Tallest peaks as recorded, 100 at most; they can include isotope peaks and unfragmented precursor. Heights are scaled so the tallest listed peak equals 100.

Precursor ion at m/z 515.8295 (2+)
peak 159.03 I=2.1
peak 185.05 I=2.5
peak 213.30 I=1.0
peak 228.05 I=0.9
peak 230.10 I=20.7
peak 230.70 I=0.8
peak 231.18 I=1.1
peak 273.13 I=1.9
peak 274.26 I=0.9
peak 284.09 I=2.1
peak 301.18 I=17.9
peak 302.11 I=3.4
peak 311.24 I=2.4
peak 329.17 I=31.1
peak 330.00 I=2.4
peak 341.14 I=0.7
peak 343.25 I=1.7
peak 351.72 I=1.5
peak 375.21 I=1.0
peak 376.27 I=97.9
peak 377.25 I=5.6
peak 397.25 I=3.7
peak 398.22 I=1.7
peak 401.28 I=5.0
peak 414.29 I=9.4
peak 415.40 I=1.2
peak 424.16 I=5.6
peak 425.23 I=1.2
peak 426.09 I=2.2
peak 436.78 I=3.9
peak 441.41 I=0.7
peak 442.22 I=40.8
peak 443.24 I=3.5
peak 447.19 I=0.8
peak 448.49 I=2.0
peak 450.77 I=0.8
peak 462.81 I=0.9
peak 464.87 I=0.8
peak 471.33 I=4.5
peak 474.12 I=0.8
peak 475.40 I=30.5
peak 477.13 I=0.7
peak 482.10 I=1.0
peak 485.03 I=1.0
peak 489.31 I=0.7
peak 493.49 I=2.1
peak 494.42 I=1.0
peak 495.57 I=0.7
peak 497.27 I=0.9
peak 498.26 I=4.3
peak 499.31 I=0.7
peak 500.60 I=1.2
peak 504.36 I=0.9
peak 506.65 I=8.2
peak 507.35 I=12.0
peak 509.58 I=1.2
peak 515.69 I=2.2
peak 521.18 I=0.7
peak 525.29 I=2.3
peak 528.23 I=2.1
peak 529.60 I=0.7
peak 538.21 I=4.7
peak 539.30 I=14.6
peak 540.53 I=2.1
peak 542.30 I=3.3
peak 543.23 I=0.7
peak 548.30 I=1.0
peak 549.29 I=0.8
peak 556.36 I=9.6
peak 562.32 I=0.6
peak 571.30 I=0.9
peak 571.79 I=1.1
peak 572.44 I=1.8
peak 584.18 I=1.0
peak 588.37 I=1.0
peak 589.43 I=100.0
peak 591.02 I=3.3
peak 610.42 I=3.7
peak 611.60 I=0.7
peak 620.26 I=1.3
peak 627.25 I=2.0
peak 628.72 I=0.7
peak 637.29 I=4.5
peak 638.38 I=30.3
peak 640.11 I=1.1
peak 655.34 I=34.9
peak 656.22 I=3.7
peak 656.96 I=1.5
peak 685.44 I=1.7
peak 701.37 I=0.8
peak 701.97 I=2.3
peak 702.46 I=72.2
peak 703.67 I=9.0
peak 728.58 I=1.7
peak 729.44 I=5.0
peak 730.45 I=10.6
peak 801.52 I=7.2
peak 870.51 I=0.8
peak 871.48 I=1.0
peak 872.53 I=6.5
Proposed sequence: TGAVINVK(tmt), probability 0.99
Modifications: a TMT 6/10/11-plex tag on K8; Elemental formula: C43[13C]4H84N11[15N]O13; Error: +5.7 ppm; Explained intensity: 80%; Order not shown by the fragments: T1-G2
Annotated peaks: b2 (159.03), b3 (230.10), a4 (301.18), b4-H2O (311.24), b4 (329.17), y1 (376.27), y1 iso1 (377.25), y5++ (401.28), a5 (414.29), b5-H2O (424.16), b5-H2O iso1 (425.23), y6++ (436.78), b5 (442.22), b5 iso1 (443.24), y2 (475.40), precursor-H2O++ (506.65), b6-H2O (538.21), b6-NH3 (539.30), b6 (556.36), y3 (589.43), b7-H2O (637.29), b7-NH3 (638.38), b7 (655.34), b7 iso1 (656.22), y4 (702.46), y5 (801.52), y6 (872.53)

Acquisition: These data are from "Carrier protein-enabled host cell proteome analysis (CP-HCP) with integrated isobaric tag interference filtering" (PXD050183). The sample analysed here came from Escherichia coli. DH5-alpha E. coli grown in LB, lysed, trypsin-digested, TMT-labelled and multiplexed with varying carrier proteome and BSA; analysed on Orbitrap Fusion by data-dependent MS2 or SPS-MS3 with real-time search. Sample conditions: strain: DH5-alpha; material: cell lysate digest; medium: LB broth. Proteolysis was carried out with trypsin. The instrument was Orbitrap Fusion, and the fragmentation method was CID. MS2 resolution: low (0.5 m/z tolerance).